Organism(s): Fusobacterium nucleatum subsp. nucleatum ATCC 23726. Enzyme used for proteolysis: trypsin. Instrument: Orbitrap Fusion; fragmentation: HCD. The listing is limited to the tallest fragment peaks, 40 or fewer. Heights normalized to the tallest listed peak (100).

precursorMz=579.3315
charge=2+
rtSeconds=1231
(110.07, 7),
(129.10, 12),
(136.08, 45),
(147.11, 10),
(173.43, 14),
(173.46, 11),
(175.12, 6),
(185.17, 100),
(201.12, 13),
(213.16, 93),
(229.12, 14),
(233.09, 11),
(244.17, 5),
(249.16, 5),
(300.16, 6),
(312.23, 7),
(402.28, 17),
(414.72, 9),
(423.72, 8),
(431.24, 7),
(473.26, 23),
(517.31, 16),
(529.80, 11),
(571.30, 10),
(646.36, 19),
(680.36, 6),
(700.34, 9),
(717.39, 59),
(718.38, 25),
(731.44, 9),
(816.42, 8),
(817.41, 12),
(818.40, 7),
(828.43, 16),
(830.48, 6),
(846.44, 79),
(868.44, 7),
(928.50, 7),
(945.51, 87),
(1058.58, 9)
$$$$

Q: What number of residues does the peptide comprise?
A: It has 10 residues.

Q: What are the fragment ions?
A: 147.11 y1 | 402.28 y3 | 517.31 y4 | 646.36 y5 | 717.39 y6 | 846.44 y7 | 423.72 y7++ | 945.51 y8 | 473.26 y8++ | 1058.58 y9 | 529.80 y9++ | 213.16 b2 | 312.23 b3 | 129.10 y1-H2O | 828.43 y7-H2O | 414.72 y7-H2O++ | 185.17 a2 | 201.12 internal VE-CO | 229.12 internal VE | 300.16 internal VEA

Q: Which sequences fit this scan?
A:
- VLVEAEDRVK - very strong

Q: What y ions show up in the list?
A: y1, y3, y4, y5, y6, y7, y8 and y9.